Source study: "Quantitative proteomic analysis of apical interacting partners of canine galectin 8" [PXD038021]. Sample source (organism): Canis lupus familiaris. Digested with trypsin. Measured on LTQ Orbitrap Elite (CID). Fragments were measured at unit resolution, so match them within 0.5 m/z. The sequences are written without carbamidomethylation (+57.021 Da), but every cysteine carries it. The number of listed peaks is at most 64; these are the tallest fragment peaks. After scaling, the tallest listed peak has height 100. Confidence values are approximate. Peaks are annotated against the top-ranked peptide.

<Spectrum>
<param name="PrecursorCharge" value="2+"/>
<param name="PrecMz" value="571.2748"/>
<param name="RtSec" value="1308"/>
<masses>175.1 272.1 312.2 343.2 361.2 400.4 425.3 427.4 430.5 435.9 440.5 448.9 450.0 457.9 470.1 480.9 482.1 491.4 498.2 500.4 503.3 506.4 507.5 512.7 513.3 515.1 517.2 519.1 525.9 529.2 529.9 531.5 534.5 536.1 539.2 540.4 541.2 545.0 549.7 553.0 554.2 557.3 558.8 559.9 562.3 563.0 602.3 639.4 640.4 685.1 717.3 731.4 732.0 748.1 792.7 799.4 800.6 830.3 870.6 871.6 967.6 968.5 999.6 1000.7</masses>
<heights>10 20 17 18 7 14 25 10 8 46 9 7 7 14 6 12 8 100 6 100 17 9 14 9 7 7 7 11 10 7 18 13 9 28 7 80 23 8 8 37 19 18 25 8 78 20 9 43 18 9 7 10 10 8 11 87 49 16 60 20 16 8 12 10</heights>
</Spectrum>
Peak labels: 500.4 -> y8^2+, 491.4 -> y8-18^2+, 799.4 -> y6, 540.4 -> y4, 562.3 -> precursor-18^2+, 870.6 -> y7, 800.6 -> y6 M+1, 435.9 -> y7^2+, 639.4 -> y5, 536.1 -> y9^2+, 425.3 -> y3, 541.2 -> y4 M+1, 272.1 -> b3, 871.6 -> y7 M+1, 343.2 -> b4, 640.4 -> y5 M+1, 503.3 -> b5, 312.2 -> y2, 967.6 -> b9, 830.3 -> b8, 400.4 -> y6^2+, 999.6 -> y8, 175.1 -> y1, 602.3 -> b6, 968.5 -> b9 M+1, 717.3 -> b7
Possible sequences: {"AAEACVDLHR": "secure, 99%"}
Formula: C46H76N16O16S; Bond coverage: 9 of 9; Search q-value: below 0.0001; Taxon: Canis lupus